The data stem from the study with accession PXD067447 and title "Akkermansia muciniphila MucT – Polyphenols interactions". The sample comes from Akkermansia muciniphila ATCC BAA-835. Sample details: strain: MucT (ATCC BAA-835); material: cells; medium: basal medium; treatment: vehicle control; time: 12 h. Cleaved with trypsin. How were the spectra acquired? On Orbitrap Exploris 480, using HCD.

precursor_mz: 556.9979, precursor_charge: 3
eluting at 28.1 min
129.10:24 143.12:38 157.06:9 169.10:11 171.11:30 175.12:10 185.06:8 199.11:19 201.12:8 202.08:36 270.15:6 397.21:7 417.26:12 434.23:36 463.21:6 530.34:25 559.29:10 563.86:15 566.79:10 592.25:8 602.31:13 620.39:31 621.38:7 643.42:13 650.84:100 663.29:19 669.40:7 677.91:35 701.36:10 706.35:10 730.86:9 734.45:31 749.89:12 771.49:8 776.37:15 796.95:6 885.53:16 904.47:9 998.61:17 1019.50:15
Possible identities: {"SNLDLKLNQLINKR": 0.99}
Chemical formula: C72H129N23O22
Calculated mass: 1667.9683 Da
Precursor error: +2.2 ppm
Share of listed intensity explained: 33%
Bond coverage: 10 of 13
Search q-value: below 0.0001
From protein: non-specific protein-tyrosine kinase (Amuc_2078, B2UPB6)
Protein positions: 418-431
Order taken from the database: S1-N2, D4-L5, N12-K13
Fragment ions:
ion	m/z
y1	175.12
b2-NH3	185.06
b2	202.08
y3	417.26
y4	530.34
y9(2+)	563.86
y5	643.42
y11-NH3(2+)	669.40
y11(2+)	677.91
y12(2+)	734.45
y6	771.49
y7	885.53
y8	998.61
Likely interfering peptide: GIPTPAIDKLAEQGCR, charge 3, m/z 556.96; its peaks: b2 171.11, y4 463.21, y5 592.25, y6 663.29, y7 776.37, y8 904.47, y9 1019.50